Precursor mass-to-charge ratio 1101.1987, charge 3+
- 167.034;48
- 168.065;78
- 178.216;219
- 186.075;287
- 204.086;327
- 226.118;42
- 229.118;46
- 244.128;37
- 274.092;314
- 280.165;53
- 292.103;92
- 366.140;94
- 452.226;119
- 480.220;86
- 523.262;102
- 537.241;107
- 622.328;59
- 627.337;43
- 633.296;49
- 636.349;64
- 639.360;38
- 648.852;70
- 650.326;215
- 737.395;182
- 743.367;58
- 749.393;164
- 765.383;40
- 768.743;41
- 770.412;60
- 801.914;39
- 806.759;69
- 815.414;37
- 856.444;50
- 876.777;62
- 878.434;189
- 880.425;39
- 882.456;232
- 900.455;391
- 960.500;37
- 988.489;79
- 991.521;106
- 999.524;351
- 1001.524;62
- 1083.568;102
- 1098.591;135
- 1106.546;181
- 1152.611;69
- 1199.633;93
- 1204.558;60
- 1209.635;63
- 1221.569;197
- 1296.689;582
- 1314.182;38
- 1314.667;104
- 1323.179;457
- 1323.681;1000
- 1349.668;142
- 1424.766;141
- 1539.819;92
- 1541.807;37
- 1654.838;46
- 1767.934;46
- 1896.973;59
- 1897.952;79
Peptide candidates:
1) VENHGLVELDDKPTVVYTISNFR, carrying O-linked sugar of composition HexNAc1Hex1NeuAc1 (+656.228 Da) at an undetermined site	probable, 90%
Precursor neutral mass: 3300.574 Da
Matched peaks: 168.07 is oxonium HexNAc-2H2O, 186.08 is oxonium HexNAc-H2O, 204.09 is oxonium HexNAc, 229.12 is b2, 244.13 is internal DK, 274.09 is oxonium NeuAc-H2O, 292.10 is oxonium NeuAc, 366.14 is oxonium HexHexNAc, 452.23 is a4, 480.22 is b4, 523.26 is y4, 537.24 is b5, 622.33 is a6, 633.30 is b6-NH3, 636.35 is y5, 648.85 is y11++, 650.33 is b6, 737.40 is y6, 749.39 is b7, 765.38 is b14-H2O++, 770.41 is y13++, 815.41 is b15-NH3++, 878.43 is b8, 882.46 is y7-H2O, 900.46 is y7, 991.52 is b9, 999.52 is y8, 1083.57 is y19++, 1098.59 is y9, 1106.55 is b10, 1199.63 is y10, 1204.56 is b11-NH3, 1221.57 is b11, 1296.69 is y11, 1323.18 is Y0++, 1323.68 is Y0++ 13C, 1349.67 is b12, 1539.82 is y13, 1654.84 is y14, 1767.93 is y15, 1896.97 is y16

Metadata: Sample source (organism): Homo sapiens. Sample conditions: material: retinal pigment epithelium, organelle-enriched fraction; clinical group: early AMD (Minnesota Grading System stage 2). Digestion of the proteins employed trypsin. For these measurements the instrument was Orbitrap Fusion Lumos.